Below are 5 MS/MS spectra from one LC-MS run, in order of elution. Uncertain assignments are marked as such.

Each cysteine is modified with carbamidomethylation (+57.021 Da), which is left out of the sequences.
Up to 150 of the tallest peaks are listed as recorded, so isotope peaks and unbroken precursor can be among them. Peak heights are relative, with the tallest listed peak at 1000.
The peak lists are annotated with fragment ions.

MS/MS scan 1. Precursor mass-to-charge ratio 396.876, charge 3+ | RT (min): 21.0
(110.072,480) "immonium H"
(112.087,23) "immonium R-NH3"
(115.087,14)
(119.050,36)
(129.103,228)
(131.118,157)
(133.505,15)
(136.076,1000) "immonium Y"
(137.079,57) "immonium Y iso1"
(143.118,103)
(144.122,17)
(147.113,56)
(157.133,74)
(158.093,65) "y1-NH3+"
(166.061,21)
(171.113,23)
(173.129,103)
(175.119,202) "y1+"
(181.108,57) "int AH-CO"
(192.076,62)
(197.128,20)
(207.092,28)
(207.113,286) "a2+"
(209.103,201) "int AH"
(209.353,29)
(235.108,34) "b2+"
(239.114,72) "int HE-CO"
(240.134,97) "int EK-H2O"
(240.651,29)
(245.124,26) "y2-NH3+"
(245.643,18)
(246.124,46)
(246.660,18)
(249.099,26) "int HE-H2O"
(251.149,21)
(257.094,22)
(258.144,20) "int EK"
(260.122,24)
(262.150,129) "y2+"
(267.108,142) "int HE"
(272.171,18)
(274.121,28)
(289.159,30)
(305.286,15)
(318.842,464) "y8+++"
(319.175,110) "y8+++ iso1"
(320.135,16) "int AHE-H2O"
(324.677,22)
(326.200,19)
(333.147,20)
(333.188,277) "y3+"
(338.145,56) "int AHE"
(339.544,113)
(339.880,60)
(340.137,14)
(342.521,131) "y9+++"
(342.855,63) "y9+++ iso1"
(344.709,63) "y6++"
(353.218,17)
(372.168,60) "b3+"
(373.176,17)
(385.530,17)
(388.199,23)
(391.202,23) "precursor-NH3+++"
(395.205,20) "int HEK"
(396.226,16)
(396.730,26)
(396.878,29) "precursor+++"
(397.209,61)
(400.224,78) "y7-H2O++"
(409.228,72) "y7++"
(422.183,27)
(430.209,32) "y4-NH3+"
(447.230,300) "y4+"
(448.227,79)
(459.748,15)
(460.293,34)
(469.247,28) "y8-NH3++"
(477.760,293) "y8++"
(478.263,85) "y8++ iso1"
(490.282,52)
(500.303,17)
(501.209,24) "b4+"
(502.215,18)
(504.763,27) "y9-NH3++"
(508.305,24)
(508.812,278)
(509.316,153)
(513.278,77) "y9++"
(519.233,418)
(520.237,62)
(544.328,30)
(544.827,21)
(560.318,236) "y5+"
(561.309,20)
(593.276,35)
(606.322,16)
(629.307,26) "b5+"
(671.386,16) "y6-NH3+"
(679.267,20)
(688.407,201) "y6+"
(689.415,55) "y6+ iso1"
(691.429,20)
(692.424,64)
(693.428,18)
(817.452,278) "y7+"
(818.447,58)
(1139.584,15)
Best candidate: YAHEKLNASR
Reliability: 0.99
Elemental formula: C51H81N17O16 | Explained intensity: 66% | Neutral mass: 1187.606 Da | Order taken from the database: none

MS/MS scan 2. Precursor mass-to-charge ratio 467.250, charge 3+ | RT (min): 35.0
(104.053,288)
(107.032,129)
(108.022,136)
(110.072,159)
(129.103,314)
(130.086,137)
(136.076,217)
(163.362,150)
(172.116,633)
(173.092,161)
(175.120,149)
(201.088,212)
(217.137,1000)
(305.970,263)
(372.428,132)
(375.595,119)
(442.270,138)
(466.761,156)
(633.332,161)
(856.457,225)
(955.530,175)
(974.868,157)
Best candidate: unidentified
Neutral mass: 1398.728 Da

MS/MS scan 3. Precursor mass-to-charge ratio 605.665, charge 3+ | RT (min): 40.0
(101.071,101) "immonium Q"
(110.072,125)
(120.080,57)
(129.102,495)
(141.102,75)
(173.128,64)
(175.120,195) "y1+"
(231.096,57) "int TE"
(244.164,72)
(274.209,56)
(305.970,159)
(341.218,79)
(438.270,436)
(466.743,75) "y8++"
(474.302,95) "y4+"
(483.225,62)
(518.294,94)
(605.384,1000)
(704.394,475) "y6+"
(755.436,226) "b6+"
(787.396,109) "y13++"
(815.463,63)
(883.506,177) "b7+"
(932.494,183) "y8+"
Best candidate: LKERLDQPMTEIVSR
Reliability: 0.90
Elemental formula: C77H135N23O25S | Explained intensity: 37% | Neutral mass: 1813.973 Da | Order taken from the database: L1-K2, E3-D6, P8-M9, T10-E11, I12-S14

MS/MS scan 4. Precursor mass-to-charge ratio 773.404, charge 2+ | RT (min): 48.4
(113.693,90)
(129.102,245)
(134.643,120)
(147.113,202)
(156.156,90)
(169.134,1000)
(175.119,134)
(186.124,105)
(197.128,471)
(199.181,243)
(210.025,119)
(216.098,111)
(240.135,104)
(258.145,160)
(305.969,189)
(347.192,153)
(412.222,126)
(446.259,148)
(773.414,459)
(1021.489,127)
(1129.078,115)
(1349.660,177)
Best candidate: none found
Neutral mass: 1544.793 Da

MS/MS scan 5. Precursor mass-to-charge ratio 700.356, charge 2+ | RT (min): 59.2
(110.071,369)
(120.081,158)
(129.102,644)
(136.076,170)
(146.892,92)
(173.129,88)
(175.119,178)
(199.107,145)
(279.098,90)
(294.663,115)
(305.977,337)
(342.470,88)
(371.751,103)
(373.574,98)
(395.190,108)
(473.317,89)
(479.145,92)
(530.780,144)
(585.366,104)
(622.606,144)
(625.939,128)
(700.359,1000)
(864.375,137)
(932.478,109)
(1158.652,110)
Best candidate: unassigned
Neutral mass: 1398.697 Da

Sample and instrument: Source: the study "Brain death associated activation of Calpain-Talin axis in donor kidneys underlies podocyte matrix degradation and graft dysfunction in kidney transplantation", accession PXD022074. Source organism: Homo sapiens. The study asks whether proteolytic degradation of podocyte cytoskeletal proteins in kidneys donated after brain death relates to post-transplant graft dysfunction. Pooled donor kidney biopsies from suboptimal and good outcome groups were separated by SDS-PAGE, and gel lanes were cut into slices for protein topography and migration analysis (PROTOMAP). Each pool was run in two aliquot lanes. Sample details: run type: fraction series; material: kidney cortex biopsy, pooled; fraction: gel slice 07. Protein digestion was performed with trypsin. Analysis was carried out on Q Exactive HF.